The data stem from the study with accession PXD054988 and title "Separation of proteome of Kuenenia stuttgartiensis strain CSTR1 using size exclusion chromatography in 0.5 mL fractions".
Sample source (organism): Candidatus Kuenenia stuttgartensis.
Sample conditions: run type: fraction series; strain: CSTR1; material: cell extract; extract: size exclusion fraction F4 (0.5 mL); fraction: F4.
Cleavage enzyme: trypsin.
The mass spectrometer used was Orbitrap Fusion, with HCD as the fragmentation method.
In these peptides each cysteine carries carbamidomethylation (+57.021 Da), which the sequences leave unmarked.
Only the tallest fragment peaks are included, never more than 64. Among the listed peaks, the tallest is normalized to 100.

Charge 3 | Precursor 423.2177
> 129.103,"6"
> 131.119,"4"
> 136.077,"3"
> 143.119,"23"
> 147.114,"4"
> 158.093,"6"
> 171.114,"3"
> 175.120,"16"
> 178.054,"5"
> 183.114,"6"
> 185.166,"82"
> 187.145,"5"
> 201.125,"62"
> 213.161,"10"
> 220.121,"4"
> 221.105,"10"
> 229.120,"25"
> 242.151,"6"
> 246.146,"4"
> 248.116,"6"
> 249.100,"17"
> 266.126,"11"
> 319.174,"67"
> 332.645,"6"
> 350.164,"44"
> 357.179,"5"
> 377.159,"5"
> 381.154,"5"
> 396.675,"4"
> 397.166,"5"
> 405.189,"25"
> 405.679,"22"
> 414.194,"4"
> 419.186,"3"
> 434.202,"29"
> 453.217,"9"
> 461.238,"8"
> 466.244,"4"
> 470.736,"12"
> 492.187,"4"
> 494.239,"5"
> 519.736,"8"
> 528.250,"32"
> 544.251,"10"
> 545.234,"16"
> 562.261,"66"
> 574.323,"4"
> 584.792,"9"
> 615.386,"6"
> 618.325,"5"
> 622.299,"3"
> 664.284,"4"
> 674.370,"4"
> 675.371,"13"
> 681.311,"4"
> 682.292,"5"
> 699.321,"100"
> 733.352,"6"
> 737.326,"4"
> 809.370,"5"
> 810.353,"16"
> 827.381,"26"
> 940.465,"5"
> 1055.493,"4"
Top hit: VIDLQHQDGSR
Conf.: very high
Could also be: none close
PTMs: none | Chemical formula: C52H86N18O19 | Calculated mass: 1266.6317 Da | Bonds covered: 9 of 10 | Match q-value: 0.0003 | Organism: Kuenenia stuttgartiensis | Observed mass: 1266.631 Da
Peak identities:
y1-NH3: 158.093
y1: 175.120
a2: 185.166
ID-CO internal: 201.125
b2: 213.161
ID internal: 229.120
LQ internal: 242.151
QH internal: 266.126
y3: 319.174
y6(2+): 350.164
DLQ internal: 357.179
HQD internal: 381.154
y7-H2O(2+): 405.189
y7-NH3(2+): 405.679
y7(2+): 414.194
y4: 434.202
y8(2+): 470.736
DLQH internal: 494.239
y9-NH3(2+): 519.736
y9(2+): 528.250
y5-H2O: 544.251
y5-NH3: 545.234
y5: 562.261
y10(2+): 584.792
y6-H2O: 681.311
y6-NH3: 682.292
y6: 699.321
y7-H2O: 809.370
y7-NH3: 810.353
y7: 827.381
y8: 940.465
y9: 1055.493